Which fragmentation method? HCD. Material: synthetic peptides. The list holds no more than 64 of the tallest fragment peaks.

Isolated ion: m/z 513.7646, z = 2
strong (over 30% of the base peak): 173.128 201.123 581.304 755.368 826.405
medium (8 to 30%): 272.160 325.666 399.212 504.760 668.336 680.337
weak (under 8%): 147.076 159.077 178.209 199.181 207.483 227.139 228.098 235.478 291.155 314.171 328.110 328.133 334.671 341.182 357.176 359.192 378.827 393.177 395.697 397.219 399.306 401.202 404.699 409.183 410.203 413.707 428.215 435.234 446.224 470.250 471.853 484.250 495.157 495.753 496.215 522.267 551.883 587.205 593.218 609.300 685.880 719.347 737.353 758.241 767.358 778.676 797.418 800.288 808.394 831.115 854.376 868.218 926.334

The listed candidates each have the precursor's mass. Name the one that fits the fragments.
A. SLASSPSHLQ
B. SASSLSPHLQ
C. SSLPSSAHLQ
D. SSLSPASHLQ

Option A. In terms of matched b and y ions, the counts are 15 for A, 8 for B, 4 for C and 5 for D.

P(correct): 99%
Identified fragments:
147.08  y1
159.08  int. AS
173.13  a2
201.12  b2
272.16  b3
291.16  y5++
325.67  y6-H2O++
334.67  y6++
341.18  b4-H2O
359.19  b4
397.22  y3
404.70  y8-H2O++
409.18  int. SPSH
413.71  y8++
428.22  b5-H2O
435.23  int. PSHL
446.22  b5
470.25  y9++
484.25  y4
504.76  prec-H2O++
581.30  y5
668.34  y6
737.35  y7-H2O
755.37  y7
808.39  y8-H2O
826.41  y8